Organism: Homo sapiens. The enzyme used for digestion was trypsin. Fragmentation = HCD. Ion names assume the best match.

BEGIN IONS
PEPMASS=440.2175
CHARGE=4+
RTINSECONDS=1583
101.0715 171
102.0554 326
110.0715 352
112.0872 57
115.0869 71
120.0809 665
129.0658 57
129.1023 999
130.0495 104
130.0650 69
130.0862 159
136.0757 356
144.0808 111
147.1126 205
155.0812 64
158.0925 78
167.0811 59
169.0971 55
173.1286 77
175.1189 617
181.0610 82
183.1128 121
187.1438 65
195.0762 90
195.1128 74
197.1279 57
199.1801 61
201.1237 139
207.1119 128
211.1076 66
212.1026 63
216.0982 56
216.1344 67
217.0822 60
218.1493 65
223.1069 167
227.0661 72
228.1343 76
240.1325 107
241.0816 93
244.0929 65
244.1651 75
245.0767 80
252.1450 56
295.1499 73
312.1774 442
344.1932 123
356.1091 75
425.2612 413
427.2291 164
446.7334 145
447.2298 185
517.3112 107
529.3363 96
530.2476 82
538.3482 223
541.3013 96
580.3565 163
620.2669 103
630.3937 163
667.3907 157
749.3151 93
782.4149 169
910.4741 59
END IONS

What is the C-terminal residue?
R, arginine.

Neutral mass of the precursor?
Applying (m/z − 1.00728) × 4 yields 1756.841 Da.

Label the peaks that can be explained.
- imm Q, 101.0715
- imm E, 102.0554
- imm H, 110.0715
- imm R-NH3, 112.0872
- y(1)-NH3, 158.0925
- y(1), 175.1189
- b(2), 216.1344
- y(2)-NH3, 295.1499
- y(2), 312.1774
- b(3), 344.1932
- y(3), 425.2612
- b(4)-CH4SO, 427.2291
- y(7)-H2O(2+), 446.7334
- y(7)-NH3(2+), 447.2298
- y(4), 538.3482
- b(5), 620.2669
- y(5), 667.3907
- b(6), 749.3151
- y(6), 782.4149
- y(7), 910.4741

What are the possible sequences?
KSQM(ox)EEVQDELIHR - very strong, 99%

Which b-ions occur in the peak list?
b2, b3, b5 and b6.

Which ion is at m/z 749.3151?
The peak at m/z 749.3151 comes from b(6), that is, the first 6 residues (KSQMEE), charge 1+.

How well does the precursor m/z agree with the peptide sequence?
Compared with the calculated m/z (440.2176), the error amounts to -0.3 ppm.